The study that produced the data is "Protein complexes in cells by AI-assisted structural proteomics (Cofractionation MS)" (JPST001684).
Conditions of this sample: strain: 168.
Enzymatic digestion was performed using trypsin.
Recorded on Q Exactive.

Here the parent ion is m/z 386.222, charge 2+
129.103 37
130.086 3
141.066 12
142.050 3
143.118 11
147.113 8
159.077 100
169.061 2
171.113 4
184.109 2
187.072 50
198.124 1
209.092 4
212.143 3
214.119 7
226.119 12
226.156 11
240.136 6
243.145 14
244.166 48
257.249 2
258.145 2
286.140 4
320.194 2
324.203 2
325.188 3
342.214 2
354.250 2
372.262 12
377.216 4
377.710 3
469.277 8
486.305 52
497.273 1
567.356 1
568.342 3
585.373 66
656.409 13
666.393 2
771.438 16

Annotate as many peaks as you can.
129.103 -> y1-H2O; 130.086 -> y1-NH3; 143.118 -> int. AV-CO; 147.113 -> y1; 159.077 -> a2; 169.061 -> b2-H2O; 171.113 -> int. AV; 187.072 -> b2; 214.119 -> int. VN; 226.156 -> y2-H2O; 243.145 -> int. NK; 244.166 -> y2; 258.145 -> a3; 286.140 -> b3; 320.194 -> y6-NH3 2+; 342.214 -> int. VNK; 354.250 -> y3-H2O; 372.262 -> y3; 377.216 -> p-H2O 2+; 377.710 -> p-NH3 2+; 469.277 -> y4-NH3; 486.305 -> y4; 568.342 -> y5-NH3; 585.373 -> y5; 656.409 -> y6; 771.438 -> p

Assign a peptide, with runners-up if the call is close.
{"DAVNKPK": "secure"}

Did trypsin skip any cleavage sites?
Zero.